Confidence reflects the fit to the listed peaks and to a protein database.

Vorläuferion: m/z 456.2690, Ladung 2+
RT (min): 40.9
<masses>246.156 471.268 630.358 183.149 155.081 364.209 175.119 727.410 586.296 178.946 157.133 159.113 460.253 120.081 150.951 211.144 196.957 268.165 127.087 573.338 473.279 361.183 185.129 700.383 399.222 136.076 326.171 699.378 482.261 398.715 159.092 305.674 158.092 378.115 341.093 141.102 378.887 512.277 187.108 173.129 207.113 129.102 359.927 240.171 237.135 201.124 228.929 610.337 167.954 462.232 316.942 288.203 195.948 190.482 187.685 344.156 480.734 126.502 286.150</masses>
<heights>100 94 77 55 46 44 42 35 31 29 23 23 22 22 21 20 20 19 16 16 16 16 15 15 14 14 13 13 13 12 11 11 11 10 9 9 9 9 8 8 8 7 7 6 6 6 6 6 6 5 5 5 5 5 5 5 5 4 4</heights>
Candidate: IAPGIVDAR
P(correct): 99%
Next best: -
Mods: none | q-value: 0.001 | Protein's organism: Salpingoeca rosetta | Precursor neutral mass: 910.523 Da
Fragment matches: 157.133 = a(2), 158.092 = y(1)-NH3, 175.119 = y(1), 185.129 = b(2), 246.156 = y(2), 268.165 = internal-PGI, 344.156 = y(3)-NH3, 361.183 = y(3), 364.209 = y(7)(2+), 399.222 = internal-IVDA, 460.253 = y(4), 482.261 = internal-PGIVD, 573.338 = y(5), 630.358 = y(6), 727.410 = y(7)

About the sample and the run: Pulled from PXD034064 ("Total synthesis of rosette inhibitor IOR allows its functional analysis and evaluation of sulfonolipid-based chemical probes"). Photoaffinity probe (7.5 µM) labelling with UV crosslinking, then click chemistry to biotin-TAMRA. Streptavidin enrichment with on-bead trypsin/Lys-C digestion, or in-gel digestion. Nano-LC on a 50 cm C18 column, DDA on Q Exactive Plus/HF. Protein cleavage by trypsin.